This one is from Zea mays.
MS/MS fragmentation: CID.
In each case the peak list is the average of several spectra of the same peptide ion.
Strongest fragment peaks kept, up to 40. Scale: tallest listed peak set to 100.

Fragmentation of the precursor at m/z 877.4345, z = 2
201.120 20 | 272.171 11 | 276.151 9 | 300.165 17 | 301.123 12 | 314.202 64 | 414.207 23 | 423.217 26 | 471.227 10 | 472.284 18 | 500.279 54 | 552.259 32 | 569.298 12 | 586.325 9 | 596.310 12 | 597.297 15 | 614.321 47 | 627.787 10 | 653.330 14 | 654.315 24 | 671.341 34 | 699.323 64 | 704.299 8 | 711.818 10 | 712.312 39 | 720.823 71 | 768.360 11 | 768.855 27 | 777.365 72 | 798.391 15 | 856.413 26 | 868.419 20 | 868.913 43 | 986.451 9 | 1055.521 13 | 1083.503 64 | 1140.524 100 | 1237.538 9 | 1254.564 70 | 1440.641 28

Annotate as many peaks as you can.
y10+ 1140.52
y13++ 777.37
y12++ 720.82
y11+ 1254.56
y5+ 699.32
y9+ 1083.50
b3+ 314.20
b4+ 500.28
b5+ 614.32
parent-NH3++ 868.91
y12-NH3++ 712.31
b6+ 671.34
y4+ 552.26
y12+ 1440.64
y13-NH3++ 768.86
y3+ 423.22
b6-NH3+ 654.32
int. IWN 414.21
parent-H2O++ 868.42
b2+ 201.12
a4+ 472.28
int. IW 300.17
y6+ 798.39
b5-NH3+ 597.30
b6-H2O+ 653.33
b10+ 1055.52
b5-H2O+ 596.31
int. WN 301.12
int. IW-CO 272.17
y13-H2O++ 768.36
y12-H2O++ 711.82
int. IWNG 471.23
y11++ 627.79
y8+ 986.45
y11-NH3+ 1237.54
y2+ 276.15
a5+ 586.33

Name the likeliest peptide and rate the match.
TVIWNGPMGVFEFQ(+0.98)K (99%)

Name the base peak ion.
The ion at m/z 1140.524 is y10+, corresponding to the last 10 residues (GPMGVFEFQK), charge 1+.

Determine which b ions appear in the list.
b2, b3, b4, b5, b6 and b10.